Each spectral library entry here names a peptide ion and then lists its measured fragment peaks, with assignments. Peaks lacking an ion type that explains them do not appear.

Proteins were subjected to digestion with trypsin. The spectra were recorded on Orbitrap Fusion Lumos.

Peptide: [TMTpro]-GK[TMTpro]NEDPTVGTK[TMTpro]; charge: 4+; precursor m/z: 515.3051
{576.828, 100} [b5++] {609.389, 30} [y3+] {666.874, 20} [b7-H2O++] {451.320, 20} [y1+] {454.794, 17} [b3++] {519.315, 15} [b4++] {675.878, 13} [b7++] {397.772, 13} [b2++]
{591.378, 12} [y3-H2O+] {552.368, 9} [y2+] {296.193, 7} [y3-H2O++] {708.460, 6} [y4+] {305.214, 5} [cleaved tag] {690.448, 4} [y4-H2O+] {362.237, 3} [b1+] {345.727, 3} [y4-H2O++]
{791.496, 2} [y5-H2O+]
Probability correct: 0.99